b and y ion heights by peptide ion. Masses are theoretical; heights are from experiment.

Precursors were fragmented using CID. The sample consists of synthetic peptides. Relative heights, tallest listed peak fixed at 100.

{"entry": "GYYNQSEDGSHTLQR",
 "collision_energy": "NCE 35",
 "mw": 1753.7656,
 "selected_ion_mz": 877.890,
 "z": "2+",
 "ions": [[303.178,8,"y2"],[384.155,5,"b3"],[416.262,17,"y3"],[498.198,5,"b4"],[517.309,35,"y4"],[521.749,3,"y9 2+"],[565.265,3,"y10 2+"],[626.257,12,"b5"],[629.295,5,"y11 2+"],[654.368,33,"y5"],[670.263,5,"b12 2+"],[686.316,38,"y12 2+"],[713.289,7,"b6"],[741.400,15,"y6"],[767.848,58,"y13 2+"],[790.834,3,"b14 2+"],[798.422,100,"y7"],[842.332,12,"b7"],[849.379,7,"y14 2+"],[913.449,43,"y8"],[957.358,22,"b8"],[1042.491,32,"y9"],[1101.412,3,"b10"],[1129.523,70,"y10"],[1238.471,23,"b11"],[1257.582,12,"y11"],[1339.519,15,"b12"],[1371.625,10,"y12"],[1452.603,10,"b13"],[1580.661,15,"b14"]]}

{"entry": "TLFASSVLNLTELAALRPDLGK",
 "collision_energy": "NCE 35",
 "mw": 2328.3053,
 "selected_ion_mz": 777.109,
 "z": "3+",
 "ions": [[317.218,3,"y3"],[362.207,4,"b3"],[433.245,3,"b4"],[520.277,1,"b5"],[529.298,2,"y5"],[607.309,1,"b6"],[642.370,2,"y12 2+"],[698.912,2,"y13 2+"],[706.377,32,"b7"],[755.933,22,"y14 2+"],[812.475,42,"y15 2+"],[819.461,1,"b8"],[862.009,16,"y16 2+"],[905.525,24,"y17 2+"],[940.557,2,"y9"],[949.541,47,"b18 2+"],[984.560,41,"y19 2+"],[1058.094,100,"y20 2+"]]}

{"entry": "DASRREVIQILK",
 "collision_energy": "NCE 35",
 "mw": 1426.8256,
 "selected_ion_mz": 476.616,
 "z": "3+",
 "ions": [[147.113,4,"y1"],[260.197,4,"y2"],[293.656,2,"b5 2+"],[358.178,4,"b6 2+"],[407.712,1,"b7 2+"],[464.254,7,"b8 2+"],[528.283,33,"b9 2+"],[584.825,54,"b10 2+"],[586.306,2,"b5"],[614.424,2,"y5"],[641.367,100,"b11 2+"],[713.492,2,"y6"]]}

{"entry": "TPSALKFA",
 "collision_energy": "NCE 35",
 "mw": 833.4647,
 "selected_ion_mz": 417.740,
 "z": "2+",
 "ions": [[199.108,41,"b2"],[237.123,17,"y2"],[286.140,5,"b3"],[299.682,1,"b6 2+"],[318.689,11,"y6 2+"],[357.177,7,"b4"],[365.218,10,"y3"],[367.216,100,"y7 2+"],[373.216,23,"b7 2+"],[470.261,9,"b5"],[478.302,22,"y4"],[549.340,11,"y5"],[598.356,12,"b6"],[636.372,59,"y6"],[733.424,4,"y7"],[745.424,4,"b7"]]}

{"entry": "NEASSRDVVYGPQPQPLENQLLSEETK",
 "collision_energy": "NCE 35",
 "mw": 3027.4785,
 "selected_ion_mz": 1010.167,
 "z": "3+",
 "ions": [[315.130,2,"b3"],[377.203,1,"y3"],[489.194,1,"b5"],[506.246,2,"y4"],[561.265,2,"b10 2+"],[589.775,3,"b11 2+"],[593.278,16,"y5"],[645.295,4,"b6"],[652.341,5,"y11 2+"],[700.867,23,"y12 2+"],[702.331,8,"b13 2+"],[706.362,10,"y6"],[750.857,4,"b14 2+"],[760.322,5,"b7"],[813.423,45,"y14 2+"],[814.887,24,"b15 2+"],[819.446,8,"y7"],[859.390,20,"b8"],[863.413,4,"b16 2+"],[877.452,8,"y15 2+"],[919.955,8,"b17 2+"],[925.978,32,"y16 2+"],[947.504,6,"y8"],[954.489,100,"y17 2+"],[958.459,52,"b9"],[984.477,13,"b18 2+"],[1036.021,60,"y18 2+"],[1041.498,5,"b19 2+"],[1061.547,15,"y9"],[1085.555,10,"y19 2+"],[1105.527,9,"b20 2+"],[1121.522,60,"b10"],[1135.089,5,"y20 2+"],[1162.069,3,"b21 2+"],[1178.544,17,"b11"],[1190.590,10,"y10"],[1192.603,6,"y21 2+"],[1218.611,25,"b22 2+"],[1262.127,6,"b23 2+"],[1270.653,4,"y22 2+"],[1303.674,3,"y11"],[1314.169,5,"y23 2+"],[1326.649,8,"b24 2+"],[1357.685,8,"y24 2+"],[1391.170,7,"b25 2+"],[1393.204,10,"y25 2+"],[1400.727,33,"y12"],[1403.655,43,"b13"],[1441.694,7,"b26 2+"],[1457.725,2,"y26 2+"],[1528.785,3,"y13"],[1625.838,19,"y14"],[1628.766,8,"b15"],[1725.819,1,"b16"],[1753.897,1,"y15"]]}

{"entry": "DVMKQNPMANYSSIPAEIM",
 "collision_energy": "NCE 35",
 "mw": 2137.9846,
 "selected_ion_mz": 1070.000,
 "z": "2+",
 "ions": [[560.275,66,"y5"],[673.359,6,"y6"],[716.340,5,"b6"],[760.391,1,"y7"],[847.423,4,"y8"],[874.411,1,"b16 2+"],[938.932,9,"b17 2+"],[944.433,4,"b8"],[962.952,2,"y17 2+"],[995.474,21,"b18 2+"],[1010.486,4,"y9"],[1015.470,8,"b9"],[1124.529,5,"y10"],[1129.513,4,"b10"],[1195.566,3,"y11"],[1292.576,8,"b11"],[1379.608,5,"b12"],[1423.660,7,"y13"],[1466.640,5,"b13"],[1537.703,1,"y14"],[1579.724,100,"b14"],[1747.814,1,"b16"]]}